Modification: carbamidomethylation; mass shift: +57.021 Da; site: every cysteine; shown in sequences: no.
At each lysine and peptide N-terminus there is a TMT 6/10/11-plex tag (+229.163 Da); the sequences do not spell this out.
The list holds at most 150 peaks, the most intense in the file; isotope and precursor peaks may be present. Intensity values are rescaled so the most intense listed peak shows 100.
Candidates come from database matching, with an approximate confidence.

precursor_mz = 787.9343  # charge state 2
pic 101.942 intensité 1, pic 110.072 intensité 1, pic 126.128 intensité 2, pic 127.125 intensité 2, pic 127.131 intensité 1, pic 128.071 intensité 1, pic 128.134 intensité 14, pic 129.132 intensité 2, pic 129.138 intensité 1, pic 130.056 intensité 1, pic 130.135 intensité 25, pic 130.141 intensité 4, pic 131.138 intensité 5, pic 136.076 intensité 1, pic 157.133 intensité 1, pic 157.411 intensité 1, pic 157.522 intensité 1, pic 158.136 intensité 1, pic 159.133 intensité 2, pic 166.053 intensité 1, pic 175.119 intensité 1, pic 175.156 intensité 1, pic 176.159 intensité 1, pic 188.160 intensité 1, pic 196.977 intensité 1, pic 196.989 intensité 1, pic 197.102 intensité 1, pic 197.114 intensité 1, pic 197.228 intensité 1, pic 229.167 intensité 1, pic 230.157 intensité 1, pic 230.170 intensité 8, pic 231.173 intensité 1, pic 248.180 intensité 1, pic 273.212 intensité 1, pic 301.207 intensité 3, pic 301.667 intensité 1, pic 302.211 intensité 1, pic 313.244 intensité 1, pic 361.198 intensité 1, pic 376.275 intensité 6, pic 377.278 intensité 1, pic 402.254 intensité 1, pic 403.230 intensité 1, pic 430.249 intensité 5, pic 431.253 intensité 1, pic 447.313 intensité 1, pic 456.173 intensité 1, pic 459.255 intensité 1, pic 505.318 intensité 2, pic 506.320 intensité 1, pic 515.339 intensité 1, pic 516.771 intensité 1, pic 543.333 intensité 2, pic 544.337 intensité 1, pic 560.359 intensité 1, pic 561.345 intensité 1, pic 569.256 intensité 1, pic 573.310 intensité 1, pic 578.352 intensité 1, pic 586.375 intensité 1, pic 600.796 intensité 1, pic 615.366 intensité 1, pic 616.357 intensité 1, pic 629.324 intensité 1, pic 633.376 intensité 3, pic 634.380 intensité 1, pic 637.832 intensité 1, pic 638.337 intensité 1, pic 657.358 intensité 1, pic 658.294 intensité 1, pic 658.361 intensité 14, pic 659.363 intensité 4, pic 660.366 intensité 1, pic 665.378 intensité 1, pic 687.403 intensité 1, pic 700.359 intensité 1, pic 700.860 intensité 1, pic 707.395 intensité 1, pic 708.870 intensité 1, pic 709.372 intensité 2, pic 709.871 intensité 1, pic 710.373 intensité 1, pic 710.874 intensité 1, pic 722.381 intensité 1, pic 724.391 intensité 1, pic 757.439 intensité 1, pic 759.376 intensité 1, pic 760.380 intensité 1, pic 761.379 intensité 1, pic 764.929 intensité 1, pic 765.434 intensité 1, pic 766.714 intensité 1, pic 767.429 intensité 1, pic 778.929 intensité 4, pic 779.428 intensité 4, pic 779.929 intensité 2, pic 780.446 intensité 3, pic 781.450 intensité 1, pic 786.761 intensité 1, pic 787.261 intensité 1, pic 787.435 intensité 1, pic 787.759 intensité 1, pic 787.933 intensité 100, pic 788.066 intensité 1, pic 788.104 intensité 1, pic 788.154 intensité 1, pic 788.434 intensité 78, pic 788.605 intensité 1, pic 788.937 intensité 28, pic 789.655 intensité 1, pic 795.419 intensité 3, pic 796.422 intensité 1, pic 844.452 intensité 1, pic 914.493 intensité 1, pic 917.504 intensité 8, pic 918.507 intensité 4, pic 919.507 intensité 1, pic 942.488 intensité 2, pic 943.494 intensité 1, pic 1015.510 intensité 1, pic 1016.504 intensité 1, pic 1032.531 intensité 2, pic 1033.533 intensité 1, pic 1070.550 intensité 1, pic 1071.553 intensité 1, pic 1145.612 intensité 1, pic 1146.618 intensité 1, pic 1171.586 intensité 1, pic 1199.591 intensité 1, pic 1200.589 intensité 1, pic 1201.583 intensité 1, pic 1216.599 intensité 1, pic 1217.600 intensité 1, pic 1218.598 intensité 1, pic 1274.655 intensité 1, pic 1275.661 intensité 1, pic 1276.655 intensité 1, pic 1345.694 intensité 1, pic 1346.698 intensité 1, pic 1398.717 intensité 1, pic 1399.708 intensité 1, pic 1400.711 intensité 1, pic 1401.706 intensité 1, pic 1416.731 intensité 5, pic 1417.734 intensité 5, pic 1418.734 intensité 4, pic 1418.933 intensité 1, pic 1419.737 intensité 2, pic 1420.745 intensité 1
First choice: AELDHFQEK, 99%
Calculated mass: 1573.8506 Da | Error: +2.2 ppm | Share of listed intensity explained: 61% | Species: Oceanidesulfovibrio marinus | Precursor neutral mass: 1573.854 Da
What each peak is: 110.072: immonium H, 126.128: reporter ion, 127.125: reporter ion, 127.131: reporter ion, 128.134: reporter ion, 129.132: reporter ion, 129.138: reporter ion, 130.135: reporter ion, 130.141: reporter ion, 131.138: reporter ion, 230.170: cleaved tag, 231.173: cleaved tag iso1, 273.212: a1, 301.207: b1, 302.211: b1 iso1, 376.275: y1, 377.278: y1 iso1, 402.254: a2, 430.249: b2, 431.253: b2 iso1, 459.255: y5²⁺, 505.318: y2, 506.320: y2 iso1, 515.339: a3, 516.771: y6²⁺, 543.333: b3, 544.337: b3 iso1, 573.310: y7²⁺, 615.366: y3-H2O, 629.324: y8-NH3²⁺, 633.376: y3, 634.380: y3 iso1, 637.832: y8²⁺, 638.337: y8²⁺ iso1, 658.361: b4, 659.363: b4 iso1, 660.366: b4 iso2, 767.429: a5, 778.929: precursor-H2O²⁺, 779.428: precursor-H2O²⁺ iso1, 779.929: precursor-H2O²⁺ iso2, 780.446: y4, 781.450: y4 iso1, 787.933: precursor²⁺, 795.419: b5, 796.422: b5 iso1, 914.493: a6, 917.504: y5, 918.507: y5 iso1, 919.507: y5 iso2, 942.488: b6, 943.494: b6 iso1, 1015.510: y6-NH3, 1016.504: y6-NH3 iso1, 1032.531: y6, 1033.533: y6 iso1, 1070.550: b7, 1071.553: b7 iso1, 1145.612: y7, 1146.618: y7 iso1, 1171.586: a8, 1199.591: b8, 1200.589: b8 iso1, 1201.583: b8 iso2, 1274.655: y8, 1275.661: y8 iso1, 1276.655: y8 iso2

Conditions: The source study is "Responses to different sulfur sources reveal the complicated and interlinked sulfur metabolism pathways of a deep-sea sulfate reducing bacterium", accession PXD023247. Sample species: Oceanidesulfovibrio marinus. The sample: run type: fraction series; strain: CS1; material: cells. The peptides result from digestion with trypsin. MS instrument: Q Exactive Plus | fragmentation: HCD.